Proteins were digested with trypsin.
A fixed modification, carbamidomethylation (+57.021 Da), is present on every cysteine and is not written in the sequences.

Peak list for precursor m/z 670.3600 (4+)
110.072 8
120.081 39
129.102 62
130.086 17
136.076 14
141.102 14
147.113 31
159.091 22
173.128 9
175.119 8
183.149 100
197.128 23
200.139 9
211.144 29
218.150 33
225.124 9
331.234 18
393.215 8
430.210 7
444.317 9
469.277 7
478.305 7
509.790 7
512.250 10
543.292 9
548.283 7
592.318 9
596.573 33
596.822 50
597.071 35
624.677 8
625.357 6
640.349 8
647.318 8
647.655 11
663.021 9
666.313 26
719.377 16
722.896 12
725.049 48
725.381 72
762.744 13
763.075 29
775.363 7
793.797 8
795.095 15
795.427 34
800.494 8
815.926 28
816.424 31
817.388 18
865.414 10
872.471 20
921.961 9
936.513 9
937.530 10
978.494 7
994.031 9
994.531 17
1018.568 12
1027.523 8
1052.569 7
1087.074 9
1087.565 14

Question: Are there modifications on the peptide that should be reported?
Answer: Yep: cyclisation to pyroglutamate on the N-terminus.

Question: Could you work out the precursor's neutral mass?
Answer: It comes to 2677.411 Da, via (m/z − 1.00728) × 4.

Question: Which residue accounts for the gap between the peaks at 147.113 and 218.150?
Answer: Between the peaks lies a gap of 71.037, matching alanine (A), for which the residue mass is 71.037.

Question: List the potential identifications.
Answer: [Gln->pyro-Glu]-QLAPIWDKLGETYKDHENIIIAK
Conf.: 0.99

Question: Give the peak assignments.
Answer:
immonium H: 110.072
y1-H2O: 129.102
y1-NH3: 130.086
immonium Y: 136.076
y1: 147.113
immonium W: 159.091
a2: 197.128
y2-H2O: 200.139
y2: 218.150
b2: 225.124
y3: 331.234
b4: 393.215
int(WDK): 430.210
y4: 444.317
y8 2+: 469.277
int(PIWD): 512.250
int(IWDK): 543.292
y20 4+: 596.573
y20 4+ 13C: 596.822
y20 4+ 13C2: 597.071
y16 3+: 624.677
int(PIWDK): 640.349
y17 3+: 663.021
y12 2+: 722.896
y18 3+: 725.049
y18 3+ 13C: 725.381
y19 3+: 762.744
y19 3+ 13C: 763.075
y20 3+: 795.095
y20 3+ 13C: 795.427
y7: 800.494
y14 2+: 815.926
y14 2+ 13C: 816.424
y15 2+: 872.471
y16 2+: 936.513
y17 2+: 994.031
y17 2+ 13C: 994.531
y9: 1052.569
y18 2+: 1087.074